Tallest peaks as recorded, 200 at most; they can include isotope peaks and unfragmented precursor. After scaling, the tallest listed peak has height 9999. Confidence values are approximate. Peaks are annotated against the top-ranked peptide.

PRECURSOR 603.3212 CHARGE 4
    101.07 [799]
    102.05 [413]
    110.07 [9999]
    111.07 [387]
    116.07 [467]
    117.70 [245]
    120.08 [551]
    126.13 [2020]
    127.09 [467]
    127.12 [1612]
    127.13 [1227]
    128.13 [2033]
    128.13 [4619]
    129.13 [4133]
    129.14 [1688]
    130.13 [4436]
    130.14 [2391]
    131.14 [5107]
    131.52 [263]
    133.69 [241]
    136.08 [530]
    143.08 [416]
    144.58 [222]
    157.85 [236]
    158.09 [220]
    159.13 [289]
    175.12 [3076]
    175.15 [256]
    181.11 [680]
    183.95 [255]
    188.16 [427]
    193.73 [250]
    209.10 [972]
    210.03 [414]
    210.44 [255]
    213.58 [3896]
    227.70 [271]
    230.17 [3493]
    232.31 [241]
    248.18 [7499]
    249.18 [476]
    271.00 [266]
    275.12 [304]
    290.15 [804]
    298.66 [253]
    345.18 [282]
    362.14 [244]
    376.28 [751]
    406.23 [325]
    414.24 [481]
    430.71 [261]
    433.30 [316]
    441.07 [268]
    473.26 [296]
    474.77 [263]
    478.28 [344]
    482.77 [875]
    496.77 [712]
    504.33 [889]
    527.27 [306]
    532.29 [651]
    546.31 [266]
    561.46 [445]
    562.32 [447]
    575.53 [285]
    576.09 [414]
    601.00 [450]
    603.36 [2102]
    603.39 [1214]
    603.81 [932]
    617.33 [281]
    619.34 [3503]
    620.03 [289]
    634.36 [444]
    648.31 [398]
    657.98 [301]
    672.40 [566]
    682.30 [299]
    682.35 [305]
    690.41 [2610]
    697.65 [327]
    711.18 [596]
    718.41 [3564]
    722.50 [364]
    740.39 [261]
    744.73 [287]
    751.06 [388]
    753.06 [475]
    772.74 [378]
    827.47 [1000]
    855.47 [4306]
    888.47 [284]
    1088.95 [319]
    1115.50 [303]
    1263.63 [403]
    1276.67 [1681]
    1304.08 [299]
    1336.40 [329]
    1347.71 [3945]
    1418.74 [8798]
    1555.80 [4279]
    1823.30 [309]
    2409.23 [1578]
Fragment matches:
| m/z | ion |
|---|---|
| 175.12 | y1 |
| 290.15 | y2 |
| 1276.67 | y9 |
| 1347.71 | y10 |
| 1418.74 | y11 |
| 1555.80 | y12 |
| 562.32 | b3 |
| 619.34 | b4 |
| 718.41 | b5 |
| 855.47 | b6 |
| 496.77 | b7++ |
| 532.29 | b8++ |
| 158.09 | y1-NH3 |
| 690.41 | a5 |
| 827.47 | a6 |
| 143.08 | internal-AA |
| 181.11 | internal-HA-CO |
| 209.10 | internal-HA |
| 275.12 | internal-HH |
| 101.07 | Imm-Q |
| 102.05 | Imm-E |
| 110.07 | Imm-H |
| 120.08 | Imm-F |
| 230.17 | cleaved tag |
| 126.13 | reporter ion |
| 127.12 | reporter ion |
| 127.13 | reporter ion |
| 128.13 | reporter ion |
| 128.13 | reporter ion |
| 129.13 | reporter ion |
| 129.14 | reporter ion |
| 130.13 | reporter ion |
| 130.14 | reporter ion |
| 131.14 | reporter ion |
| 111.07 | Imm-H M+1 |
Candidates, best first: {"(tmt)-FGQGVHHAASQVGK(tmt)EEDR": "99%"}
Mods: a TMT 6/10/11-plex tag on the N-terminus and a TMT 6/10/11-plex tag on K14 | Molecular formula: C98[13C]8H166N30[15N]2O32 | Theoretical neutral mass: 2409.2555 Da | Mass error: +0.1 ppm | Species: Homo sapiens | Residues whose order the peaks leave open: F1-Q3, S10-E16

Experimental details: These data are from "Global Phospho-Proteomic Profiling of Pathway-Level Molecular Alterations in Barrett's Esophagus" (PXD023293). Taxonomy: Homo sapiens. Proteins were digested with trypsin. Instrument = Q Exactive HF-X. Where isotope peaks gave a fragment's charge, it was converted to its singly charged m/z.